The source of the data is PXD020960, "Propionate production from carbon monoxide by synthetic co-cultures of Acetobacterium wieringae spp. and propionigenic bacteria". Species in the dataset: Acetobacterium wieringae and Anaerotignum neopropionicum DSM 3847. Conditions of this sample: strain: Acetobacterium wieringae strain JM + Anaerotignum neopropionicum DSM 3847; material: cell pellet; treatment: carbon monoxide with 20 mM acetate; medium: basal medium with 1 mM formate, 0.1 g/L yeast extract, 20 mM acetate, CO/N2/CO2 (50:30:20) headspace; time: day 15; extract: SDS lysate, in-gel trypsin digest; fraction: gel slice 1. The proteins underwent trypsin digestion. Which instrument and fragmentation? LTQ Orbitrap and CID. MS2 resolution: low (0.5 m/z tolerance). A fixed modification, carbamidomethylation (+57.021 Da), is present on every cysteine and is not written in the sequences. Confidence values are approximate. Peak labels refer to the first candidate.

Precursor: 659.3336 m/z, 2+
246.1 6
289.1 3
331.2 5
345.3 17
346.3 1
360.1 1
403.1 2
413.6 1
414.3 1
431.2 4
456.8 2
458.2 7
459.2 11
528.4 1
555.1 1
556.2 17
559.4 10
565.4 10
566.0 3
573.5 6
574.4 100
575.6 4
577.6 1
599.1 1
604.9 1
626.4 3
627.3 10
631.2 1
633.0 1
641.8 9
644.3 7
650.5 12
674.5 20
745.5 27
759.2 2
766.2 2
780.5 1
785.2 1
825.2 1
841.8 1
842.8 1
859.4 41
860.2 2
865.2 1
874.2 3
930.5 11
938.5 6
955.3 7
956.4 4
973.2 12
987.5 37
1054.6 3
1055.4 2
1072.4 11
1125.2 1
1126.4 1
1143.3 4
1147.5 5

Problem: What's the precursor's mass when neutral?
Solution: In daltons, 1316.653, from (m/z − 1.00728) × 2.

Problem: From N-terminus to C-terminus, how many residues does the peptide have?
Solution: It contains 13 residues.

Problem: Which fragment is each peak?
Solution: 246.1 is y2, 331.2 is b3, 345.3 is y3, 431.2 is a5, 458.2 is y4, 459.2 is b5, 556.2 is b6-NH3, 559.4 is y5, 565.4 is y11-H2O 2+, 573.5 is b6, 574.4 is y11 2+, 626.4 is b7-H2O, 627.3 is b7-NH3, 644.3 is b7, 650.5 is p-H2O 2+, 674.5 is y6, 745.5 is y7, 759.2 is b8, 859.4 is y8, 930.5 is y9, 955.3 is b10-H2O, 973.2 is b10, 987.5 is y10, 1054.6 is b11-H2O, 1072.4 is b11, 1147.5 is y11

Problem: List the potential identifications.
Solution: GICGANADTIVAR
Reliability: almost certain

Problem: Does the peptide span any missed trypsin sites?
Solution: The peptide contains none.

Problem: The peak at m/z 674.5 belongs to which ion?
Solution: Ion y6 is the peak at m/z 674.5: the last 6 residues (DTIVAR), charge 1+.

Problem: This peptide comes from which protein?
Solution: Carbon monoxide dehydrogenase (cooS, A0ABY6HEK5, Acetobacterium wieringae), residues 68 to 80 (other genes whose proteins hold it: 1).

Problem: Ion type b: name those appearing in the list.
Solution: b3, b5, b6, b7, b8, b10 and b11.